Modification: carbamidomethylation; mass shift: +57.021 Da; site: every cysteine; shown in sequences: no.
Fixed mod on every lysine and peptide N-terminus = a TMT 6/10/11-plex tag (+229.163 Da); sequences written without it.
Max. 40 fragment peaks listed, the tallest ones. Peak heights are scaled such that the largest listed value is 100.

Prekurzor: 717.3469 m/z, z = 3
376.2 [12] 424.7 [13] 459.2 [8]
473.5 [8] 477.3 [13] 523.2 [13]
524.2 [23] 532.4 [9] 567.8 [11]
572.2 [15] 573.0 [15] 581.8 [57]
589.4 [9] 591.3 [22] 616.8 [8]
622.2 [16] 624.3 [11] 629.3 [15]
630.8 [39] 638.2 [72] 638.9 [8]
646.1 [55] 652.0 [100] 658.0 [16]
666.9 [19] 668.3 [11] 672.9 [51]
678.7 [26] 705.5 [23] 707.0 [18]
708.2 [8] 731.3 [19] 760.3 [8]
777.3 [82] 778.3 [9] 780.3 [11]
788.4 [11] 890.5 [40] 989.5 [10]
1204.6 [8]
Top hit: S[+79.9663]RS[+79.9663]PESQVIGENTK (90%) / SRS[+79.9663]PES[+79.9663]QVIGENTK (10%)
Mods: phosphorylation on S1 and phosphorylation on S3
Formula: C78[13C]8H148N22[15N]2O35P2
Theoretical neutral mass: 2149.0223 Da
Order not shown by the fragments: S1-E5, S6-Q7, G10-E11
Marked peaks, taking the likeliest candidate: y1+ = 376.2; b5-H3PO4++ = 424.7; y2-H2O+ = 459.2; y2+ = 477.3; b7-H3PO4++ = 532.4; b7-H2O++ = 572.2; y3+ = 591.3; b8++ = 630.8; b9-H3PO4++ = 638.2; b10-H3PO4++ = 666.9; b10-H2O++ or y11-H2O++ = 707.0; b11-H3PO4++ = 731.3; y5-NH3+ = 760.3; y5+ = 777.3; y5+ M+1 = 778.3; b11++ = 780.3; b12-H3PO4++ = 788.4; y6+ = 890.5; y7+ = 989.5; y9+ = 1204.6

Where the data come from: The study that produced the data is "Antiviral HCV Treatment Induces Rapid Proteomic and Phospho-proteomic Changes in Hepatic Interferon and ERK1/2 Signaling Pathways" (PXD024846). Sample from Homo sapiens. Experimental condition: material: liver biopsy; clinical group: chronic hepatitis C virus infection; treatment: before and after direct-acting antiviral therapy mixed in TMT plex. Acquired on Orbitrap Fusion. Fragment m/z values are accurate only to about 0.5.